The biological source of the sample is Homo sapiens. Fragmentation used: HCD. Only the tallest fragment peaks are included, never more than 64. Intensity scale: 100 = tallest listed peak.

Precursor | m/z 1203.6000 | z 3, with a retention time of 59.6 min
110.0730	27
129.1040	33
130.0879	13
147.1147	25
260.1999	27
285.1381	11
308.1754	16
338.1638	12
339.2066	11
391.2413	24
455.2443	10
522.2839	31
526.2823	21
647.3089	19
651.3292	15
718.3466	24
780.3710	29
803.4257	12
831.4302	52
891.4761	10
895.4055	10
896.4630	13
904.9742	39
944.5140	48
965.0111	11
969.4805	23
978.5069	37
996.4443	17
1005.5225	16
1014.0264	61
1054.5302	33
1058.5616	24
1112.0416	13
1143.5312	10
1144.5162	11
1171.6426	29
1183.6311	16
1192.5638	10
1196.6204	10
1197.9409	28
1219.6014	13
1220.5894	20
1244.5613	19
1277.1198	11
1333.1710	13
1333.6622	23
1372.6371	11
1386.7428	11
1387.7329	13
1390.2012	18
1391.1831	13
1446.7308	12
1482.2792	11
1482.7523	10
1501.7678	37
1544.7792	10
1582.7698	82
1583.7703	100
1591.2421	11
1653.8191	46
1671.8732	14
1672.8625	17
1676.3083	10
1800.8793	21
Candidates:
1. KSSQSEALLNITNN(+0.98)GIHFAPLQTFTDEEMMIK, high, 98%
Modifications: deamidation on N14
Theoretical neutral mass: 3607.7538 Da
Precursor error: +6.7 ppm
Taxon: Homo sapiens
Observed mass: 3607.778 Da
Fragment ions:
y13+i: 1583.7703
y13: 1582.7698
b19²⁺: 1014.0264
b8: 831.4302
b9: 944.5140
y14: 1653.8191
b17²⁺: 904.9742
b14: 1501.7678
b18²⁺: 978.5069
y1-H2O: 129.1040
y18²⁺: 1054.5302
y4: 522.2839
y6: 780.3710
b11: 1171.6426
prec-NH3³⁺: 1197.9409
imm. H: 110.0730
y2: 260.1999
y1: 147.1147
b7: 718.3466
b10: 1058.5616
y3: 391.2413
y16²⁺: 969.4805
y15: 1800.8793
b6: 647.3089
y10: 1244.5613
y8: 996.4443
b16+i: 1672.8625
internal-GIH: 308.1754
b19-NH3²⁺: 1005.5225
y5: 651.3292
b16: 1671.8732
y1-NH3: 130.0879
b17-NH3²⁺: 896.4630
y19²⁺: 1112.0416
b13: 1386.7428
internal-HF: 285.1381
internal-PLQ: 339.2066
y11: 1372.6371
internal-GIHF: 455.2443
y7: 895.4055
y9: 1143.5312